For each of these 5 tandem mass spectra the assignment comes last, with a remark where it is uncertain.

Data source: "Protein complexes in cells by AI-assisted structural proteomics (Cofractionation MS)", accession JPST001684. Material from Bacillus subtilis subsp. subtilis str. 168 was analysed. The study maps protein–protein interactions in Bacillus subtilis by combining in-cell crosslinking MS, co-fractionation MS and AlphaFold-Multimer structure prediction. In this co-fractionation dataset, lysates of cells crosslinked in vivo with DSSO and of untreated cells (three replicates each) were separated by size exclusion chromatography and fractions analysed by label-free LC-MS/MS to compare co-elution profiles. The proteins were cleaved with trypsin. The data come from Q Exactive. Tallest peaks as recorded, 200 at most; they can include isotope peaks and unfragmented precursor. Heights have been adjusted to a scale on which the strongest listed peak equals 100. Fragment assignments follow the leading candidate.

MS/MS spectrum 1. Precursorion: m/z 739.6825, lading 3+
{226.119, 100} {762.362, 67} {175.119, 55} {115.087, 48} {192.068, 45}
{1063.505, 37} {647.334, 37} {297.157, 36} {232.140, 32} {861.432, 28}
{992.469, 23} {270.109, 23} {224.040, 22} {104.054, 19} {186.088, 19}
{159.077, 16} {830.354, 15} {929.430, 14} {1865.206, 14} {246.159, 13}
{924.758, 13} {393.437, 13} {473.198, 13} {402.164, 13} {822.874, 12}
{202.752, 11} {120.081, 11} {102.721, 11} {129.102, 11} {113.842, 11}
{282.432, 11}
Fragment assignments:
m/z 175.119: y_1
m/z 647.334: y_5
m/z 762.362: y_6
m/z 861.432: y_7
m/z 992.469: y_8
m/z 1063.505: y_9
m/z 159.077: b_2
m/z 402.164: b_4
m/z 473.198: b_5
m/z 830.354: b_8
m/z 929.430: b_9
m/z 270.109: b_3-H2O
m/z 186.088: int(NA)
m/z 226.119: int(PQ)
m/z 297.157: int(PQA)
m/z 104.054: M immonium
Shortlist: {"ASENAEIDVPQAMVDTE[+14.0157]LDR": "60%", "ASENAEIDVPQAMVDTELD[+14.0157]R": "30%"}
The doubt is over which residue is modified.
Precursor neutral mass: 2216.026 Da

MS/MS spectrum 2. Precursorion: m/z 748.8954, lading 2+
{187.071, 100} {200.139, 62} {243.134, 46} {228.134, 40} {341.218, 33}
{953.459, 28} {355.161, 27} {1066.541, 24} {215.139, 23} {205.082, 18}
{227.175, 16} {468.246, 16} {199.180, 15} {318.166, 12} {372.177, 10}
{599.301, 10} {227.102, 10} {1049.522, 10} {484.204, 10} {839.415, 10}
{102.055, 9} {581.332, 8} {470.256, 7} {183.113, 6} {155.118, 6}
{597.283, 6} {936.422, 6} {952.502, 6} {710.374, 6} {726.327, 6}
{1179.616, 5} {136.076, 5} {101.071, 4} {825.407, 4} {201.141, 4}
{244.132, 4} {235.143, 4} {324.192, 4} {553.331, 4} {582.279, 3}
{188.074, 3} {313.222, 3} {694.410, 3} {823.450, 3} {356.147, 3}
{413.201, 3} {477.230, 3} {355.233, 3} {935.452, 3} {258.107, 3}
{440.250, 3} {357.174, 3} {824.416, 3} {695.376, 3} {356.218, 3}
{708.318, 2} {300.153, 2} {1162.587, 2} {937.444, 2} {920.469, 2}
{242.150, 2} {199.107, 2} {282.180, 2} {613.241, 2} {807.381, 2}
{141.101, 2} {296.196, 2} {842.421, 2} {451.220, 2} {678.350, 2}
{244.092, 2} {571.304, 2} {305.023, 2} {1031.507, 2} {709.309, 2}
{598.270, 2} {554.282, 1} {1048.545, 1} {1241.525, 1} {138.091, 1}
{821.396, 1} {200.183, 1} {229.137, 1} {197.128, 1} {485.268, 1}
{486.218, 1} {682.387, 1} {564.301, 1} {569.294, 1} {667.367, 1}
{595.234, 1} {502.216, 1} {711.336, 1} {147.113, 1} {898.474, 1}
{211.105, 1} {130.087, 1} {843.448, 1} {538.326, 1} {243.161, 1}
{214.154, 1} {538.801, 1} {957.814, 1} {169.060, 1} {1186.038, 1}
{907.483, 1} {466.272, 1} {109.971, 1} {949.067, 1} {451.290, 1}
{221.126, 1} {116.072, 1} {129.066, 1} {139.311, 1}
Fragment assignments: no assignments
Shortlist: not identified
Precursor neutral mass: 1495.776 Da

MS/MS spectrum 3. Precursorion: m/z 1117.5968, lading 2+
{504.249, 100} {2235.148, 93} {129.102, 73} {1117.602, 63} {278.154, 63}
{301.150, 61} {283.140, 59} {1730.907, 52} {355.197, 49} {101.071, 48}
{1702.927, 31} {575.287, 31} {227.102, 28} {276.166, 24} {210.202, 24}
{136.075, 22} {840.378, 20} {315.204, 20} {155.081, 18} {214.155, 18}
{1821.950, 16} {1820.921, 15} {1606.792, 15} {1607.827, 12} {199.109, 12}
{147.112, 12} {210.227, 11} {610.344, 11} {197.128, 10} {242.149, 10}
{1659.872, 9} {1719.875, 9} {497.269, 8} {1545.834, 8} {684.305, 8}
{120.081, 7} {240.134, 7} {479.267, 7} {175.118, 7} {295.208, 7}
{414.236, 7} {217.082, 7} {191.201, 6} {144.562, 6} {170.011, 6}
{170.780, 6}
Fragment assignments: no assignments
Shortlist: no peptide assigned
Precursor neutral mass: 2233.179 Da

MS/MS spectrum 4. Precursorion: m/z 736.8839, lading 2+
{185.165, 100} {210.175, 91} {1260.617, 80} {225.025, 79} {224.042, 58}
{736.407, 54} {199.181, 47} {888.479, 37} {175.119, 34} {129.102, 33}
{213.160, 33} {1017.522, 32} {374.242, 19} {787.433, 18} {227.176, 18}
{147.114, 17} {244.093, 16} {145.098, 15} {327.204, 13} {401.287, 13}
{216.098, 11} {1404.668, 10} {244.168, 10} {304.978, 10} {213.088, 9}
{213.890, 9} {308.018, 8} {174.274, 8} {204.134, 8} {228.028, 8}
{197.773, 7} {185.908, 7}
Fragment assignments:
m/z 175.119: y_1
m/z 401.287: y_3
m/z 787.433: y_6
m/z 888.479: y_7
m/z 1017.522: y_8
m/z 1260.617: y_10
m/z 213.160: b_2
m/z 327.204: b_3
m/z 185.165: a_2
m/z 199.181: int(LI-CO)
m/z 216.098: int(TN)
m/z 227.176: int(LI)
m/z 244.093: int(NE)
Shortlist: {"IVNEETNE[+14.0157]ELIR": "45%", "IVNEETNEE[+14.0157]LIR": "45%"}
The doubt is over which residue is modified.
Precursor neutral mass: 1471.753 Da

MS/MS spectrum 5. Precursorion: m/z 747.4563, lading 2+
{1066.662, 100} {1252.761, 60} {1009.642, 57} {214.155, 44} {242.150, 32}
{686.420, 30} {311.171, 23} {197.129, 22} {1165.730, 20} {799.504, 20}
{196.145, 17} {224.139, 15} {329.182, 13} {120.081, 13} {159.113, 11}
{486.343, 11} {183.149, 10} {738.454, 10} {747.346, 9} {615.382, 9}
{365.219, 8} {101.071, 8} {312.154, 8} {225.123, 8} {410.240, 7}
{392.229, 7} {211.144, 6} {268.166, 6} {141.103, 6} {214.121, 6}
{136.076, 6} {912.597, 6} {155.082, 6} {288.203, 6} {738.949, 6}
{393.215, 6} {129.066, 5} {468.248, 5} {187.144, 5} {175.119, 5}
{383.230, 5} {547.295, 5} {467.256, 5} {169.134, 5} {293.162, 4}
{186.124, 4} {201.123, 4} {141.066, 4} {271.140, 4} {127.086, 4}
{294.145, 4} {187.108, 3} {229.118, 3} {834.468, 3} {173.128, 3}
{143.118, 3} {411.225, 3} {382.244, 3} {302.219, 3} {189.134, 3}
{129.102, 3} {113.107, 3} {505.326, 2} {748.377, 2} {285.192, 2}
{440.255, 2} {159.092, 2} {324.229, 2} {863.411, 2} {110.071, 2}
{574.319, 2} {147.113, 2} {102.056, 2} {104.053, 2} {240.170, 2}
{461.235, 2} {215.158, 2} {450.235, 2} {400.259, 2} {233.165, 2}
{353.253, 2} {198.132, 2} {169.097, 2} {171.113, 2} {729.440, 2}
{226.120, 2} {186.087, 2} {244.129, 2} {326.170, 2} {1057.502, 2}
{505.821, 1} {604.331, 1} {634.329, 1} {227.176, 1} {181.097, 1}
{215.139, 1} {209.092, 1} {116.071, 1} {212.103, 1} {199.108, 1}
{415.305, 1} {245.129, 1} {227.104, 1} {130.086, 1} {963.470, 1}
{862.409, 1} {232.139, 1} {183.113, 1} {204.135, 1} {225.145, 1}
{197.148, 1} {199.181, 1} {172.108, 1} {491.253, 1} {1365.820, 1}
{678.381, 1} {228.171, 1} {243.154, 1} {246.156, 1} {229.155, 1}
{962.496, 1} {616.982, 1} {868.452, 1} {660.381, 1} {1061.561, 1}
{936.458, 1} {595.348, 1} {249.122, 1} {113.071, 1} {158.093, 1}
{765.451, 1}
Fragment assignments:
m/z 189.134: y_1
m/z 302.219: y_2
m/z 415.305: y_3
m/z 486.343: y_4
m/z 615.382: y_5
m/z 686.420: y_6
m/z 799.504: y_7
m/z 400.259: y_7++
m/z 1009.642: y_9
m/z 505.326: y_9++
m/z 1066.662: y_10
m/z 1165.730: y_11
m/z 1252.761: y_12
m/z 242.150: b_2
m/z 329.182: b_3
m/z 172.108: y_1-NH3
m/z 285.192: y_2-NH3
m/z 224.139: b_2-H2O
m/z 225.123: b_2-NH3
m/z 311.171: b_3-H2O
m/z 312.154: b_3-NH3
m/z 410.240: b_4-H2O
m/z 411.225: b_4-NH3
m/z 467.256: b_5-H2O
m/z 468.248: b_5-NH3
m/z 678.381: b_7-NH3
m/z 101.071: a_1
m/z 214.155: a_2
m/z 738.454: p-H2O++
m/z 127.086: int(GP-CO)
m/z 155.082: int(GP)
m/z 159.113: int(SV-CO)
m/z 169.097: int(SV-H2O)
m/z 173.128: int(LS-CO)
m/z 183.113: int(LS-H2O)
m/z 183.149: int(PL-CO)
m/z 187.108: int(SV)
m/z 199.181: int(LL-CO)
m/z 201.123: int(LS)
m/z 211.144: int(PL)
m/z 226.120: int(SVG-H2O)
m/z 227.176: int(LL)
m/z 244.129: int(SVG)
m/z 268.166: int(GPL)
m/z 324.229: int(PLL)
m/z 595.348: int(PLLAEA)
m/z 102.056: E immonium
m/z 215.158: a_2 isotope
m/z 225.145: b_2-H2O isotope
m/z 243.154: b_2 isotope
m/z 738.949: p-H2O++ isotope
Shortlist: {"QLSVGPLLAEAIIR[+14.0157]": "80%"}
Precursor neutral mass: 1492.898 Da